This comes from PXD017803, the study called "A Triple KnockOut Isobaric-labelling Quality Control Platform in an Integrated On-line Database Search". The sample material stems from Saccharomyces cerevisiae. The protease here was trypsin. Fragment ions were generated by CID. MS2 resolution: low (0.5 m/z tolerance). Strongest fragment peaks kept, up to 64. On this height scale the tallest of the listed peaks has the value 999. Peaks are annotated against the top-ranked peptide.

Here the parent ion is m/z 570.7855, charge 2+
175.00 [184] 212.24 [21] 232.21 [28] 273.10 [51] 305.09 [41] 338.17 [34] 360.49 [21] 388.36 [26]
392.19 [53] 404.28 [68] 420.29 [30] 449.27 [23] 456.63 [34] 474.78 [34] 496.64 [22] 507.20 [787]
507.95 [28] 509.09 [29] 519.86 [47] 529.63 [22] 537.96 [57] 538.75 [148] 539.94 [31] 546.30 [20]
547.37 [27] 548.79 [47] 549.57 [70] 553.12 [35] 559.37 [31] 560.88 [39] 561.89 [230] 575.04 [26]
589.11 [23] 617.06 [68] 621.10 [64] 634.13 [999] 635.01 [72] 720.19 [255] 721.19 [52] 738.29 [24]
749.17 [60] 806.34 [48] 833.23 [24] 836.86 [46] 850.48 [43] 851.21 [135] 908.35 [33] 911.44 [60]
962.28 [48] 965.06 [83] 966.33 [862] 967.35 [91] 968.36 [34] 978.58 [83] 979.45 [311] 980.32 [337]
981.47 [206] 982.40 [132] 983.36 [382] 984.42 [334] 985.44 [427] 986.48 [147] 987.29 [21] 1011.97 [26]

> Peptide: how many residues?
Peptide length = 7 residues.

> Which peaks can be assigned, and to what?
y1 +R (175.00), y5 (634.13), y6 +D (749.17), b1 +(itraq8)-S (392.19), b2 +D (507.20), b3 +N (621.10), b4 +V (720.19), b5 +M (851.21), b6 +D (966.33), b5-H2O (833.23), precursor-H2O++ (561.89), y5 M+1 (635.01), b4 M+1 (721.19), b6 M+1 (967.35)

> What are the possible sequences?
- (itraq8)-SDNVMDR (confident, 98%)

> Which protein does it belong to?
Isoleucine--tRNA ligase, cytoplasmic (ILS1, P09436), residues 688 to 694.

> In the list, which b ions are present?
b1, b2, b3, b4, b5 and b6.